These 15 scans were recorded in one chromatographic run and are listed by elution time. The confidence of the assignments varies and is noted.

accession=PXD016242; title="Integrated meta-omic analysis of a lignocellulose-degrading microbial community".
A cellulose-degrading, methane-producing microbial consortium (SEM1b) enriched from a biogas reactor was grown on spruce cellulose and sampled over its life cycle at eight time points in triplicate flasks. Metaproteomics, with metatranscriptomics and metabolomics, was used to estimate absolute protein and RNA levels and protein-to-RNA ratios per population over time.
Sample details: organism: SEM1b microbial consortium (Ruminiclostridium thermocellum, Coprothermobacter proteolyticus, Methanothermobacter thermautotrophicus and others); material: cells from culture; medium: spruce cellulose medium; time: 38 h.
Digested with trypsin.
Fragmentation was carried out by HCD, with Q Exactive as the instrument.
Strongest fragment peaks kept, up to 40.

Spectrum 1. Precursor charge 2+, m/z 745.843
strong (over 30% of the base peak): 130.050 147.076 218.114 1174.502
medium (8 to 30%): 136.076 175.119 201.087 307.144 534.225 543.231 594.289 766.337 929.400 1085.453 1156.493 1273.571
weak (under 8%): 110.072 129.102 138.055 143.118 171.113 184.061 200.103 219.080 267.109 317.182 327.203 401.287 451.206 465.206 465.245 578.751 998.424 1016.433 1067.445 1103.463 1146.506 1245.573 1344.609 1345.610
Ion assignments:
147.076: y(1) +Q
218.114: y(2) +A
317.182: y(3) +V
465.245: b(4)
594.289: b(5) +E
766.337: b(7) +GD
929.400: b(8) +Y
465.206: b(8)^2
1016.433: b(9) +S
1103.463: b(10) +S
1174.502: b(11) +A
1273.571: b(12) +V
1344.609: b(13) +A
130.050: y(1)-NH3
200.103: y(2)-H2O
201.087: y(2)-NH3
998.424: b(9)-H2O
1085.453: b(10)-H2O
543.231: b(10)-H2O^2
1156.493: b(11)-H2O
578.751: b(11)-H2O^2
1146.506: a(11)
1245.573: a(12)
143.118: internal AV-CO
171.113: internal AV
267.109: internal EH
110.072: imm(H)
136.076: imm(Y)
1345.610: b(13) 13C
Proposed sequence: VVEHEGDYSSAVAQ
Match confidence: 0.99

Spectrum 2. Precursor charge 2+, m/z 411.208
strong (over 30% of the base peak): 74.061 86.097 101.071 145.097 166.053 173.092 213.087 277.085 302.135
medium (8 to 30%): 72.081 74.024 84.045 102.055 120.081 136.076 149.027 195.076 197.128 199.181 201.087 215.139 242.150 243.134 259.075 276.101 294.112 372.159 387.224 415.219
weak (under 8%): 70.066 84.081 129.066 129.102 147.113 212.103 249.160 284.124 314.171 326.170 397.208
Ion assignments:
166.053: y(1) +M(ox)
294.112: y(2) +Q
173.092: b(2) +TA
302.135: b(3) +E
415.219: b(4) +I
276.101: y(2)-H2O
277.085: y(2)-NH3
284.124: b(3)-H2O
397.208: b(4)-H2O
74.061: a(1)
145.097: a(2)
387.224: a(4)
201.087: internal AE
215.139: internal EI-CO
242.150: internal IQ
243.134: internal EI
314.171: internal AEI
84.045: imm(E-H2O)
86.097: imm(L/I)
101.071: imm(Q)
102.055: imm(E)
Proposed sequence: TAEIIQM(ox)
Match confidence: 0.99

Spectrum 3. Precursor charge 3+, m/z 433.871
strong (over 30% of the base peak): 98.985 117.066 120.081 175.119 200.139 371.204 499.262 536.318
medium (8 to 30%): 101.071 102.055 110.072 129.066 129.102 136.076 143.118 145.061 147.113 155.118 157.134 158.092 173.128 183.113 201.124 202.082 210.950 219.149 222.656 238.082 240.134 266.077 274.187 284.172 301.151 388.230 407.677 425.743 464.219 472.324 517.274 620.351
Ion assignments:
175.119: y(1) +R
274.187: y(2) +V
388.230: y(3) +N
407.677: y(6)^2 +LC(cam)E(al)
464.219: y(7)^2 +L
145.061: b(2) +SG
158.092: y(1)-NH3
371.204: y(3)-NH3
117.066: a(2)
Proposed sequence: SGDILLC(cam)ENVR, carrying an aluminium ion in place of three protons (+23.958 Da) at an undetermined site
Match confidence: 0.90

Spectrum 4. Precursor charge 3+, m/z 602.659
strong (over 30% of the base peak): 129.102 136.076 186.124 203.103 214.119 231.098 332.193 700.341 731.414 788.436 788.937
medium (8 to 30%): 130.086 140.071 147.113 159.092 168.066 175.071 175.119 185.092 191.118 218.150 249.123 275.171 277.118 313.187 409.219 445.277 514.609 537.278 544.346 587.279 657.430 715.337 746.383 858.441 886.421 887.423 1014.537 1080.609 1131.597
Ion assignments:
147.113: y(1) +K
218.150: y(2) +A
275.171: y(3) +G
332.193: y(4) +G
445.277: y(5) +L
544.346: y(6) +V
657.430: y(7) +L
1080.609: y(10) +PYY
731.414: y(13)^2 +PQR
788.436: y(14)^2 +N
231.098: b(2) +TE
129.102: y(1)-H2O
130.086: y(1)-NH3
203.103: a(2)
136.076: imm(Y)
788.937: y(14)^2 13C
Proposed sequence: TENPQRPYYLVLGGAK
Match confidence: 0.99

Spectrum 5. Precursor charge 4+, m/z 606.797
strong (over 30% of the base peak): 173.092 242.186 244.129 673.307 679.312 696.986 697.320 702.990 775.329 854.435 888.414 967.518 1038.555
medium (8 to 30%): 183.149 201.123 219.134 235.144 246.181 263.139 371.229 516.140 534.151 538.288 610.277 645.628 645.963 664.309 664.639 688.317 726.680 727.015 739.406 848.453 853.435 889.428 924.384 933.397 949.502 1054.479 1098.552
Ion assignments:
219.134: y(2) +VT
242.186: b(2) +LK
371.229: b(3) +E
775.329: b(6) +EC(cam)D
888.414: b(7) +I
1098.552: b(9) +PI
645.628: b(16)^3
679.312: b(17)^3 +T
702.990: b(18)^3 +A
201.123: y(2)-H2O
534.151: internal EEC(cam)D
645.963: b(16)^3 13C
Proposed sequence: LKEEC(cam)DIPIFHDDQHGTAVVT
Match confidence: 0.90

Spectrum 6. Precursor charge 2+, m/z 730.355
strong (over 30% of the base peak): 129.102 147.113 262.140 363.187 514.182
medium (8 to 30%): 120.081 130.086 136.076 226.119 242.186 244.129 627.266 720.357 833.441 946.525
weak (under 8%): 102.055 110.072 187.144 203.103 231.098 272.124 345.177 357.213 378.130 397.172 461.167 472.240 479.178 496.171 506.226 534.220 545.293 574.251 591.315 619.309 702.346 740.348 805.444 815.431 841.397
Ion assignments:
147.113: y(1) +K
627.266: y(5)
740.348: y(6) +I
841.397: y(7) +T
242.186: b(2) +IK
357.213: b(3) +D
472.240: b(4) +D
619.309: b(5) +F
720.357: b(6) +T
833.441: b(7) +I
129.102: y(1)-H2O
130.086: y(1)-NH3
702.346: b(6)-H2O
815.431: b(7)-H2O
591.315: a(5)
805.444: a(7)
378.130: internal DDF
479.178: internal DDFT
506.226: internal KDDF
102.055: imm(E)
120.081: imm(F)
Proposed sequence: IKDDFTIVC(triox)TEK
Match confidence: 0.60
Lower-ranked matches: IKDDFTVIC(triox)TEK - 0.10

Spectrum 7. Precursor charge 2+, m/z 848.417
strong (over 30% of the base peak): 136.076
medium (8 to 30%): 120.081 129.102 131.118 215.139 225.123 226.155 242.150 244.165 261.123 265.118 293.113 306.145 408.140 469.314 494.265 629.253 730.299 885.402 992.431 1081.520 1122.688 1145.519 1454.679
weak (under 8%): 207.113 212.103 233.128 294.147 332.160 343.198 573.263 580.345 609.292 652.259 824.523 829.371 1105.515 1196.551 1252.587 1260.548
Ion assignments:
629.253: y(5)
730.299: y(6) +T
829.371: y(7) +V
992.431: y(8) +Y
1105.515: y(9) +I
1252.587: y(10) +F
1454.679: y(12) +TT
242.150: b(2) +LQ
343.198: b(3) +T
225.123: b(2)-NH3
120.081: imm(F)
136.076: imm(Y)
Proposed sequence: LQTTFIYVTHDQTE
Match confidence: 0.99

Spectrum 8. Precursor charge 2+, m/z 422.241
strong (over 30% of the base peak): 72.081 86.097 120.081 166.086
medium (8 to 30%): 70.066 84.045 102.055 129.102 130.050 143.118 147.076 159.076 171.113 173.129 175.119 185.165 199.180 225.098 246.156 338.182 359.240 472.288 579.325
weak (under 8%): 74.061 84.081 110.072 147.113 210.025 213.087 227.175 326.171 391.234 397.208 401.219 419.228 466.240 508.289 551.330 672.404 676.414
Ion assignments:
166.086: y(1) +F
225.098: b(2) +SH
338.182: b(3) +I
508.289: b(5) +LG
579.325: b(6) +A
551.330: a(6)
143.118: internal LG-CO
171.113: internal LG
199.180: internal IL-CO
227.175: internal IL
72.081: imm(V)
86.097: imm(L/I)
110.072: imm(H)
120.081: imm(F)
Proposed sequence: SHILGAVF
Match confidence: 0.95

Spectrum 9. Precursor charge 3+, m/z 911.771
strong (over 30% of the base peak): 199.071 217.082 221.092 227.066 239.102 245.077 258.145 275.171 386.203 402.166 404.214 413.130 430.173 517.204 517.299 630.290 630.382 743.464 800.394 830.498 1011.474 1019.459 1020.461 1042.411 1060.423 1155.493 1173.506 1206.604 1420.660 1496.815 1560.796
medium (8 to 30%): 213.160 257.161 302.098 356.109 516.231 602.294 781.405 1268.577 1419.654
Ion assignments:
275.171: y(2) +QK
404.214: y(3) +E
517.299: y(4) +I
630.382: y(5) +I
743.464: y(6) +I
830.498: y(7) +S
1206.604: y(10) +DNM(ox)
1560.796: y(14)
245.077: b(2) +ED
1060.423: b(9)
1173.506: b(10) +I
257.161: y(2)-H2O
258.145: y(2)-NH3
386.203: y(3)-H2O
227.066: b(2)-H2O
356.109: b(3)-H2O
413.130: b(4)-H2O
1042.411: b(9)-H2O
1155.493: b(10)-H2O
217.082: a(2)
302.098: internal DEG
430.173: internal YEH
517.204: internal SYEH
Proposed sequence: EDEGLSYEHIPSGIDNM(ox)SIIIEQK
Match confidence: 0.90

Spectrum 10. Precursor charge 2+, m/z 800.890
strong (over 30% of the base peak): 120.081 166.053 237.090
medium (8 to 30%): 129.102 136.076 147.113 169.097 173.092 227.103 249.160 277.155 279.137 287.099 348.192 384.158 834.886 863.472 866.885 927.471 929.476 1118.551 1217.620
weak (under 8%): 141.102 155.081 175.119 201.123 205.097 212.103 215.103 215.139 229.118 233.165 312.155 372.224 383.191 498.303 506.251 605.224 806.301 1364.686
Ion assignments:
166.053: y(1) +M(ox)
237.090: y(2) +A
384.158: y(3) +F
1118.551: b(11)
1217.620: b(12) +V
1364.686: b(13) +F
173.092: y(2)-CH4SO
169.097: b(2)-NH3
215.139: internal LT
120.081: imm(F)
Proposed sequence: KGLTLC(cam)DATSAVFAM(ox)
Match confidence: 0.75

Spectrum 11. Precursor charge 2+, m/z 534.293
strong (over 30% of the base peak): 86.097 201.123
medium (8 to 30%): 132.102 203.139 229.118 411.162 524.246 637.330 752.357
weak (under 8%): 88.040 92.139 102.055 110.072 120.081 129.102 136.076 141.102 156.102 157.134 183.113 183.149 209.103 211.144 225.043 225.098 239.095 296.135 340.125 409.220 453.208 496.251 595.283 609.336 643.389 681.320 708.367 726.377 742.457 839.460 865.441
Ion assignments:
132.102: y(1) +L
203.139: y(2) +A
726.377: y(7)
839.460: y(8) +L
229.118: b(2) +DI
681.320: b(6)
752.357: b(7) +A
865.441: b(8) +I
708.367: y(7)-H2O
88.040: a(1)
201.123: a(2)
209.103: internal HA
225.098: internal SH
296.135: internal SHA
340.125: internal DSH
409.220: internal SHAI
411.162: internal DSHA
453.208: internal LDSH
86.097: imm(L/I)
110.072: imm(H)
Proposed sequence: DILDSHAIAL
Match confidence: 0.99

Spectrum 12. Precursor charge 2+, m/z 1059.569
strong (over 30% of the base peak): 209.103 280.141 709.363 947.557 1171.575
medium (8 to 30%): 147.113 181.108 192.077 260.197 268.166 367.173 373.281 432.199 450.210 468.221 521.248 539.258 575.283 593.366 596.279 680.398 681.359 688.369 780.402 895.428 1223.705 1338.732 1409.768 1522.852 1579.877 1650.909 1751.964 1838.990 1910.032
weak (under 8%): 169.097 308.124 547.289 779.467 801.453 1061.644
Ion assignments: none
Proposed sequence: unidentified

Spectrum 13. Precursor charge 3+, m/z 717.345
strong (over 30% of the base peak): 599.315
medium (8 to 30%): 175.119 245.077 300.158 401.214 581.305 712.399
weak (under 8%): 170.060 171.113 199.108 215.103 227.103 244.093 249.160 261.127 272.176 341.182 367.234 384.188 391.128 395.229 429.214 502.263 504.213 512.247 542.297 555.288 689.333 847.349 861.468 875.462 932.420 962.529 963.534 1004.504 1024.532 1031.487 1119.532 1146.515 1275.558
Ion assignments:
175.119: y(1) +R
401.214: y(3) +PE
502.263: y(4) +T
599.315: y(5) +P
300.158: y(5)^2
712.399: y(6) +I
875.462: y(7) +Y
429.214: b(3) +IWE
542.297: b(4) +L
689.333: b(5) +M(ox)
1275.558: b(10)
384.188: y(3)-NH3
581.305: y(5)-H2O
272.176: a(2)
171.113: internal PT-CO
199.108: internal PT
215.103: internal VD
227.103: internal PE
261.127: internal LM(ox)
504.213: internal M(ox)EQV
Proposed sequence: IWELM(ox)EQVDN(deam)YIPTPER
Match confidence: 0.70
Lower-ranked matches: IWELM(ox)EQ(deam)VDNYIPTPER - 0.20

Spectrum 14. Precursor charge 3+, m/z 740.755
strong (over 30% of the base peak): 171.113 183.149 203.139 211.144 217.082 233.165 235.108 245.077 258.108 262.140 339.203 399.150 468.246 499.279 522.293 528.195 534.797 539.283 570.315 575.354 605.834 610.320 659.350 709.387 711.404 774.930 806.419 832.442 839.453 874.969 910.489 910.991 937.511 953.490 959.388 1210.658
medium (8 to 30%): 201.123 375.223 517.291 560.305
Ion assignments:
203.139: y(2) +AL
499.279: b(9)^2
534.797: b(10)^2 +A
570.315: b(11)^2 +A
1210.658: b(12) +A
605.834: b(12)^2
774.930: b(15)^2 +PLQ
839.453: b(16)^2 +E
874.969: b(17)^2 +A
910.489: b(18)^2 +A
211.144: b(2)-NH3
339.203: internal PLQ
468.246: internal PLQE
539.283: internal PLQEA
610.320: internal PLQEAA
910.991: b(18)^2 13C
Proposed sequence: KVHDFLTVGAAAPLQEAAVVAL
Match confidence: 0.90

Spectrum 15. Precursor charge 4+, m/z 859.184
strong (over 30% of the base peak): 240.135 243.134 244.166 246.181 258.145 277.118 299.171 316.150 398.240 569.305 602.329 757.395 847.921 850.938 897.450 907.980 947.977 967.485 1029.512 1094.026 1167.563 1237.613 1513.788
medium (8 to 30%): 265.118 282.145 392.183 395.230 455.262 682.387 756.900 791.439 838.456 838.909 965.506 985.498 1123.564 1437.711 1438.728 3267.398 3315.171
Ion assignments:
246.181: y(2) +VK
965.506: y(8)
1123.564: y(10) +SA
1237.613: y(11) +N
1437.711: y(13) +TV
847.921: y(15)^2 +EQ
897.450: y(16)^2 +V
947.977: y(17)^2 +T
1029.512: y(18)^2 +Y
1094.026: y(19)^2 +E
1167.563: y(20)^2 +F
299.171: b(3) +VQA
398.240: b(4) +V
455.262: b(5) +G
569.305: b(6) +N
682.387: b(7) +I
985.498: b(10) +DST
838.909: y(15)-H2O^2
282.145: b(3)-NH3
967.485: b(10)-H2O
243.134: internal LE
265.118: internal YT
277.118: internal FE
316.150: internal IDS
Proposed sequence: VQAVGNIDSTLFEYTVEQTVNSALESM(ox)KDVK selected as M+2
Match confidence: 0.99